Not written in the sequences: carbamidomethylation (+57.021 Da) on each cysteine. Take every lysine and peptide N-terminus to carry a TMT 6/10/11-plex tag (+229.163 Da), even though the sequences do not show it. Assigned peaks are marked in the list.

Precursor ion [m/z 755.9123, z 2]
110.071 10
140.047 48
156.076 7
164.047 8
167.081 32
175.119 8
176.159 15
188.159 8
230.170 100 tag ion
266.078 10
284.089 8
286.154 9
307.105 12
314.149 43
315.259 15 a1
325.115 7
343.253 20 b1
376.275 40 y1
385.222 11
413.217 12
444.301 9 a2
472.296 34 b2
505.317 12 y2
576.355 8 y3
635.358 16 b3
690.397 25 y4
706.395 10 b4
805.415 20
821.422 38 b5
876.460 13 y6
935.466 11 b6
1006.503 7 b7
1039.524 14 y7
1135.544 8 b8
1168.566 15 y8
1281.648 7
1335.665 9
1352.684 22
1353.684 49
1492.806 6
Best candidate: LEYADNAEK - almost certain, 99%
Elemental formula: C61[13C]8H109N13[15N]2O22
Error: +1.3 ppm
Protein: RNA transcription, translation and transport factor protein (NEMVEDRAFT_v1g99348, A7RZT2)
Location: 90-98
Neutral mass: 1509.810 Da
Residues the ladder does not order: none

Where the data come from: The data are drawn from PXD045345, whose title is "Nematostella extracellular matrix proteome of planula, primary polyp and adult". The biological material was derived from Nematostella vectensis. Recorded for this sample: material: decellularized mesoglea (extracellular matrix). The protease here was trypsin. Spectrometer: Q Exactive.